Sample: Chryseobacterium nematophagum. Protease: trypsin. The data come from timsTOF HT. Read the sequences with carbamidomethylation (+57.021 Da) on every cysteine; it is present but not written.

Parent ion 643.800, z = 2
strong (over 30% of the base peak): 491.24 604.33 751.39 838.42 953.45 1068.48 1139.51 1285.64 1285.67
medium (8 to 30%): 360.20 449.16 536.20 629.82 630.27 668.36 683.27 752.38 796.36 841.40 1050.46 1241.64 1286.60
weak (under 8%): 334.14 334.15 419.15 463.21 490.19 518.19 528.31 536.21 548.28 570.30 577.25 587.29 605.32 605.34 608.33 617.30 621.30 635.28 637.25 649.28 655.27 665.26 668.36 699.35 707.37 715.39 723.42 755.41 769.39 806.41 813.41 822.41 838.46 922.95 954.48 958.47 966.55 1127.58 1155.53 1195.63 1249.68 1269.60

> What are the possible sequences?
FADDSFIMGQR
Match confidence: near certain, 99%
Lower-ranked matches: none

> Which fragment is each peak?
334.14: b(3), 360.20: y(3), 449.16: b(4), 491.24: y(4), 518.19: b(5)-H2O, 536.20: b(5), 587.29: y(5)-NH3, 604.33: y(5), 635.28: precursor-NH3++, 655.27: a(6), 665.26: b(6)-H2O, 683.27: b(6), 751.39: y(6), 796.36: b(7), 838.42: y(7), 953.45: y(8), 1050.46: y(9)-H2O, 1068.48: y(9), 1139.51: y(10)

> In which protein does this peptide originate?
Phenylacetate-CoA oxygenase subunit PaaI (paaI, A0A3M7TB38), residues 11 to 21.

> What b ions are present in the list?
b3, b4, b5, b6 and b7.

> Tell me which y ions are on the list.
y3, y4, y5, y6, y7, y8, y9 and y10.